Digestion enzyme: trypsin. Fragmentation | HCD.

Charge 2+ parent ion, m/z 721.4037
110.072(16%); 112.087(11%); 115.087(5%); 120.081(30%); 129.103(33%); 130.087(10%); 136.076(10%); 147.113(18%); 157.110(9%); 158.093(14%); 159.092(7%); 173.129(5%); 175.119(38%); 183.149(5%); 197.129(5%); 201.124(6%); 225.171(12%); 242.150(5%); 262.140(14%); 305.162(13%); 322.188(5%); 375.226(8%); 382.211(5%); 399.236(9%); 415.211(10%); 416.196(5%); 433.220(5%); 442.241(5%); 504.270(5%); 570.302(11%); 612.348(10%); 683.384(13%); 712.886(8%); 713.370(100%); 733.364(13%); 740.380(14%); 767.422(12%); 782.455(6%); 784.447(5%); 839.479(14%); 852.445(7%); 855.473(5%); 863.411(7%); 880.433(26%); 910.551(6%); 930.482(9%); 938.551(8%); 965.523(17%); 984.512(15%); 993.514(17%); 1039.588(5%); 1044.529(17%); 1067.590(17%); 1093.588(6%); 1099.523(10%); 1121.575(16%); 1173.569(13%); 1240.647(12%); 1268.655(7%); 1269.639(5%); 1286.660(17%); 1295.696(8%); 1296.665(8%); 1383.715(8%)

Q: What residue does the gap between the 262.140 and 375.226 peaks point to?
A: The interval measures 113.086 and matches leucine or isoleucine (L/I), residue mass 113.084.

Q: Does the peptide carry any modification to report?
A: None to report.

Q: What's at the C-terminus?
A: Lysine, i.e. K.

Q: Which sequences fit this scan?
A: RLNLDAVGVELDK
Confidence in the match: 99%

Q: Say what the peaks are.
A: imm R-NH3 at 112.087; y1-H2O at 129.103; y1-NH3 at 130.087; y1 at 147.113; y2 at 262.140; y3 at 375.226; y4 at 504.270; b5 at 612.348; b6 at 683.384; p-NH3²⁺ at 712.886; b7 at 782.455; b8 at 839.479; a9 at 910.551; b9 at 938.551; a10 at 1039.588; b10 at 1067.590; b12 at 1295.696

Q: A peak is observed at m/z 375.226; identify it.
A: At m/z 375.226 the ion is y3, which denotes the last 3 residues (LDK), charge 1+.

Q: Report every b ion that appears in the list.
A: b5, b6, b7, b8, b9, b10 and b12.

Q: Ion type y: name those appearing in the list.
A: y1, y2, y3 and y4.